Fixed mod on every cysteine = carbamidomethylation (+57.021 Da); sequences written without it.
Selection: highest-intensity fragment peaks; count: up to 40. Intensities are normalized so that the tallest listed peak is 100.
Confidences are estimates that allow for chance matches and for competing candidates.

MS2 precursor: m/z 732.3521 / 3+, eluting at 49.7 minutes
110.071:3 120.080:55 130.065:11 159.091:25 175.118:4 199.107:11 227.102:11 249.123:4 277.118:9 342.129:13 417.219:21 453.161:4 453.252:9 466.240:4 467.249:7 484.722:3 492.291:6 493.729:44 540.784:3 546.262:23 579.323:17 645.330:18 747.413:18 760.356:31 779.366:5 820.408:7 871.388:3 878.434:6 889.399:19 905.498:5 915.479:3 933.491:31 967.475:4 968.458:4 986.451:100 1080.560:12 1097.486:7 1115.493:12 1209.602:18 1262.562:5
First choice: IGIAHSPAWFEPEDVEGGQR
Assignment confidence: almost certain, 99%
Mods: none
Elemental formula: C98H143N27O31
Theoretical neutral mass: 2194.0443 Da
Explained intensity: 91%
Cleavages seen: 12 of 19
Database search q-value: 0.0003
Neutral mass: 2194.034 Da
Order not fixed by the main ion series: I1-H5, P7-A8, G17-Q19
Ions assigned:
mz,ion
175.118,y(1)
417.219,y(4)
546.262,y(5)
645.330,y(6)
760.356,y(7)
889.399,y(8)
986.451,y(9)
493.729,y(9)++
1115.493,y(10)
1262.562,y(11)
492.291,b(5)
579.323,b(6)
747.413,b(8)
933.491,b(9)
467.249,b(9)++
1080.560,b(10)
540.784,b(10)++
1209.602,b(11)
871.388,y(8)-H2O
484.722,y(9)-H2O++
1097.486,y(10)-H2O
915.479,b(9)-H2O
905.498,a(9)
199.107,internal EP-CO
227.102,internal EP
249.123,internal FE-CO
277.118,internal FE
342.129,internal PED
110.071,imm H
120.080,imm F
159.091,imm W

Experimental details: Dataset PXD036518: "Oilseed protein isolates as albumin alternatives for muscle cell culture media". Recorded for this sample: organism: Brassica napus; material: rapeseed protein isolate; extract: alkaline extraction, acid precipitation, soluble at pH 7.2, ultrafiltration 3 kDa. Cleavage enzyme: trypsin. MS instrument: Orbitrap Exploris 480 | fragmentation: HCD.